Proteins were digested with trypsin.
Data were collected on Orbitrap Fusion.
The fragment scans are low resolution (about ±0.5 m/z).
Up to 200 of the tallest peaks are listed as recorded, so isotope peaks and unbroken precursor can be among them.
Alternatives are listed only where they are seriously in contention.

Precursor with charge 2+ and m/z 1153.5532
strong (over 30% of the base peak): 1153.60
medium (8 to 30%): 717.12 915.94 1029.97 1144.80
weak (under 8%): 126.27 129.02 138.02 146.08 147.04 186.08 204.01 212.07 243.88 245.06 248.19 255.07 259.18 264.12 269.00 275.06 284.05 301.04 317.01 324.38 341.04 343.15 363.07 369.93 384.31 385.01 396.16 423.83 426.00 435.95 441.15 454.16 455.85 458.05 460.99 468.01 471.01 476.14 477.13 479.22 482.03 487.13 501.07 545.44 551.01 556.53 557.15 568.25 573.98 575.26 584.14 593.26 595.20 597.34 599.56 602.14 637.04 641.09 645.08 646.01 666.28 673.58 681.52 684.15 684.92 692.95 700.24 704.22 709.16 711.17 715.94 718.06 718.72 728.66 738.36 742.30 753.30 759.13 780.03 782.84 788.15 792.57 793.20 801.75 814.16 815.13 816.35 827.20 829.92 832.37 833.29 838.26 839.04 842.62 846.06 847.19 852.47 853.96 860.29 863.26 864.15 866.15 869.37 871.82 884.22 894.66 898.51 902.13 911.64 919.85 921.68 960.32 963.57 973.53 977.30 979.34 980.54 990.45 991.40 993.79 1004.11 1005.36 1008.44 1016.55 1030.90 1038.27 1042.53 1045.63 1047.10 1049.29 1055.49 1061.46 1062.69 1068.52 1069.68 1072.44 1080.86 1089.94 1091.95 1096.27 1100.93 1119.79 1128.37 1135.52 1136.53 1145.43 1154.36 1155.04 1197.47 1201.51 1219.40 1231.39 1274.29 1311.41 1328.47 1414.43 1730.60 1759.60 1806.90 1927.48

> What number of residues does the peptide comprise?
It has 21 residues.

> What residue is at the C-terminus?
Lysine (K)

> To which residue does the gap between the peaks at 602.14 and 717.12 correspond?
gap=114.98; residue=aspartate (D); residue mass=115.03

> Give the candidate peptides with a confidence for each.
KGDAETDEGSLNEKQEVLDTK (confidence 0.99)

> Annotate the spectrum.
147.04: y1, 248.19: y2, 363.07: y3, 476.14: y4, 575.26: y5, 704.22: y6, 832.37: y7, 186.08: b2, 301.04: b3, 501.07: b5, 602.14: b6, 717.12: b7, 801.75: b15^2, 915.94: b17^2, 1029.97: b19^2, 129.02: y1-H2O, 557.15: y5-H2O, 1072.44: y9-NH3, 284.05: b3-NH3, 584.14: b6-H2O, 700.24: b7-NH3, 1328.47: b13-H2O, 1144.80: precursor-H2O^2, 477.13: y4 M+1, 718.06: b7 M+1

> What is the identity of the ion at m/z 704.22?
The peak at m/z 704.22 is y6: the last 6 residues (EVLDTK), charge 1+.

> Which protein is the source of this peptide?
Uncharacterized protein, isoform B (Ankrd11, Q8IQI3, Drosophila melanogaster), residues 76 to 96; the same sequence is also encoded elsewhere (other genes: 1).